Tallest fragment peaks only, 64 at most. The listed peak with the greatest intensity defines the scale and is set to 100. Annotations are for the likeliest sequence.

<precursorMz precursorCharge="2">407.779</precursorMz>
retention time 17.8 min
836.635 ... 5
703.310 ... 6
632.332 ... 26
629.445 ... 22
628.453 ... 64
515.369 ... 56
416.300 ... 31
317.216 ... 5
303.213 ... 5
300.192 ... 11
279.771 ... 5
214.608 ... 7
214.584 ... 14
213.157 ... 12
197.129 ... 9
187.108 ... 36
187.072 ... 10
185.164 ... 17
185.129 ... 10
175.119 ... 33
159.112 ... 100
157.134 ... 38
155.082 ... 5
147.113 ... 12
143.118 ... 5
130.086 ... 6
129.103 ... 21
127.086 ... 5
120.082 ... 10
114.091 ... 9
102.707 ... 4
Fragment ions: [(159.11, "a2"), (175.12, "y1"), (187.11, "b2"), (300.19, "b3"), (303.21, "y2"), (416.30, "y3"), (515.37, "y4"), (628.45, "y5")]
Proposed sequence: SVIVLKR
How sure: 0.99
Matched intensity: 56%; Bonds covered: 5 of 6; Observed mass: 813.543 Da; Stretches of unproven order: S1-V2

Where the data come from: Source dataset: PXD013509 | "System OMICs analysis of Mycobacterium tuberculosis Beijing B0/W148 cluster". Sample species: Mycobacterium tuberculosis. Conditions of this sample: material: cells; medium: Middlebrook 7H9 with OADC; extract: whole-cell lysate, in-gel trypsin digest. Proteolytic enzyme: trypsin. Instrument = Q Exactive.